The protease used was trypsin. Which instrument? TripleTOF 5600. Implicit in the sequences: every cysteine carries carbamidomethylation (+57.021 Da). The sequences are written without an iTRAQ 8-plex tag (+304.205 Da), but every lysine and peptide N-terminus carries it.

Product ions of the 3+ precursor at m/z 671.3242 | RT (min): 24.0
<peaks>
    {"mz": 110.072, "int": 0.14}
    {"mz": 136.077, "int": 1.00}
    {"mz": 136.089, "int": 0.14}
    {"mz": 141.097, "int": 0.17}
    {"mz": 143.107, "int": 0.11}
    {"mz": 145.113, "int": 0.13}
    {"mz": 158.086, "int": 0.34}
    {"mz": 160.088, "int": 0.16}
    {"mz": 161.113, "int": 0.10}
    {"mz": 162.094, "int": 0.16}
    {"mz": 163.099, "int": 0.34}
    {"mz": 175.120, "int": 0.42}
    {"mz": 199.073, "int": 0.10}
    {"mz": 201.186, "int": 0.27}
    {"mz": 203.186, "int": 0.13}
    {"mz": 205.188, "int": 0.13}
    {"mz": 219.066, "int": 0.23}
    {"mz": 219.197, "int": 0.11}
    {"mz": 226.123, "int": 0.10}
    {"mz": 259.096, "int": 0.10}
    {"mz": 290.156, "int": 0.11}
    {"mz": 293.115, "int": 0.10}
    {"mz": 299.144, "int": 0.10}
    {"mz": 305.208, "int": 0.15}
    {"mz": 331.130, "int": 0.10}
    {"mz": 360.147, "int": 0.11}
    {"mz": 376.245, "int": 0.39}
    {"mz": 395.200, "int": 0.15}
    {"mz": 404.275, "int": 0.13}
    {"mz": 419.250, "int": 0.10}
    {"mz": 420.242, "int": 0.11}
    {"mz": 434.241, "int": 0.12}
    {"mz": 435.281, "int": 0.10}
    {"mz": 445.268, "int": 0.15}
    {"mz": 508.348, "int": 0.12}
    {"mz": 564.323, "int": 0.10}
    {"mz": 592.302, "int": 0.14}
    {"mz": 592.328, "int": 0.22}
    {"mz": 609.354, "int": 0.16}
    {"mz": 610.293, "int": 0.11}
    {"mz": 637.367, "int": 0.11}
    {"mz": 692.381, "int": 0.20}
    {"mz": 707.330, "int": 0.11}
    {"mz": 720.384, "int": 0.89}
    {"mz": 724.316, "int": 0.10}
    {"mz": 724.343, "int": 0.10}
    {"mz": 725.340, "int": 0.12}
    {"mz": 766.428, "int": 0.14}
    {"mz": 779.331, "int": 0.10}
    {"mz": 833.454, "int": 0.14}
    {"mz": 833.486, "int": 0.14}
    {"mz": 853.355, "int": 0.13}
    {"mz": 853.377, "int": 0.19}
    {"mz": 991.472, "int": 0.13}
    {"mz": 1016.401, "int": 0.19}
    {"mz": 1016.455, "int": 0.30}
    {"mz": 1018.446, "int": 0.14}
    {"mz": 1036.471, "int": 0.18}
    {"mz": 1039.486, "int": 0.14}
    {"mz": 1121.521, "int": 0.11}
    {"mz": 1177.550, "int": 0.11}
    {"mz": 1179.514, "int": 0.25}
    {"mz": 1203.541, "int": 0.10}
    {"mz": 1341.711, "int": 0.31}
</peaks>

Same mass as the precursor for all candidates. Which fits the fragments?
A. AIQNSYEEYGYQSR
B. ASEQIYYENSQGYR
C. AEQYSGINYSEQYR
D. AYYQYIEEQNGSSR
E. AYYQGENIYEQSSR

The answer is B. b and y ion matches: 3 for A, 11 for B, 2 for C, 2 for D and 2 for E.

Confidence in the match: 0.99
Fragment ions: Imm-Y (136.08) | y1 (175.12) | b1 (376.25) | y3 (395.20) | a2 (435.28) | b2-H2O (445.27) | a3 (564.32) | b3 (592.33) | y5 (610.29) | b4 (720.38) | y6 (724.34) | b5 (833.45) | y7 (853.38) | y8 (1016.46) | y9 (1179.51)